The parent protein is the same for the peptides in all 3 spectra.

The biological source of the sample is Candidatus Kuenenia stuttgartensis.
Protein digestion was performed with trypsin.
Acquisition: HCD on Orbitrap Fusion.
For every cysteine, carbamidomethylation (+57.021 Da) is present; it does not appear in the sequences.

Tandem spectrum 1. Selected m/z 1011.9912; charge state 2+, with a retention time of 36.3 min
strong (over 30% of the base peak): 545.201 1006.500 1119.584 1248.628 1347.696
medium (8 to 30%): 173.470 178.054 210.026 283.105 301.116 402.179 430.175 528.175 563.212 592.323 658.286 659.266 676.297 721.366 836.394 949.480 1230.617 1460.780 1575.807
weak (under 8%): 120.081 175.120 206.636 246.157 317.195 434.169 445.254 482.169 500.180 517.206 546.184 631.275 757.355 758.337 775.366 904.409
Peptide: EGNFDLVELGLDEFQAAR
Chance of being right: 0.99
Annotation: imm. F 120.081 | y1 175.120 | y2 246.157 | b3-H2O 283.105 | b3 301.116 | y3 317.195 | b4-H2O 430.175 | internal GNFD 434.169 | y4 445.254 | b5-H2O 545.201 | b5-NH3 546.184 | b5 563.212 | y5 592.323 | b6-H2O 658.286 | b6-NH3 659.266 | b6 676.297 | y6 721.366 | b7-H2O 757.355 | b7-NH3 758.337 | b7 775.366 | y7 836.394 | b8 904.409 | y8 949.480 | y9 1006.500 | y10 1119.584 | y11-H2O 1230.617 | y11 1248.628 | y12 1347.696 | y13 1460.780 | y14 1575.807

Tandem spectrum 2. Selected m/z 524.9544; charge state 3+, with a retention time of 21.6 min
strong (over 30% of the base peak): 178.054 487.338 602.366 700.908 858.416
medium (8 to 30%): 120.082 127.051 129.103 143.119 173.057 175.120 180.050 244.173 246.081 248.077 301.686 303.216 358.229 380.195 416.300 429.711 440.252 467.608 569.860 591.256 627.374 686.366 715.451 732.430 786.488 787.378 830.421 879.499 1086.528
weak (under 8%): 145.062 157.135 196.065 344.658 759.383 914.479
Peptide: GDFDRPVAIDALKR
Chance of being right: 0.99
Annotation: imm. F 120.082 | a2 145.062 | b2 173.057 | y1 175.120 | y4 2+ 244.173 | y5 2+ 301.686 | y2 303.216 | b6 2+ 344.658 | y6 2+ 358.229 | y3 416.300 | b8 2+ 429.711 | y12 3+ 467.608 | y4 487.338 | y10 2+ 569.860 | b5 591.256 | y5 602.366 | y11 2+ 627.374 | y12 2+ 700.908 | y6 715.451 | a7 759.383 | y7 786.488 | b7 787.378 | a8 830.421 | b8 858.416 | b10 1086.528

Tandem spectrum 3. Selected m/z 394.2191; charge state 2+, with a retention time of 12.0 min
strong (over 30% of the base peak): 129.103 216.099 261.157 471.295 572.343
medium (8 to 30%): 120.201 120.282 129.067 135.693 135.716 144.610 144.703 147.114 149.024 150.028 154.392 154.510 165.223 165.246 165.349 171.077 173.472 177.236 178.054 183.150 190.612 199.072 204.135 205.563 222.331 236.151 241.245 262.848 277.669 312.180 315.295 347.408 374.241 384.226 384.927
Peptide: TNTPIGGK
Chance of being right: 0.99
Annotation: y1-H2O 129.103 | y1 147.114 | b2-NH3 199.072 | y2 204.135 | b2 216.099 | y5 2+ 236.151 | y3 261.157 | y6-H2O 2+ 277.669 | y4 374.241 | y5 471.295 | y6 572.343

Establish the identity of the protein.
Putative NAD(P) oxidoreductase, FAD-containing subunit (KsCSTR_29670, Q1Q5P1, Kuenenia stuttgartiensis).

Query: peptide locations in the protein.
GDFDRPVAIDALKR (80-93), TNTPIGGK (184-191), EGNFDLVELGLDEFQAAR (470-487).

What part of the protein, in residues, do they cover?
40 of 581 residues covered (7%).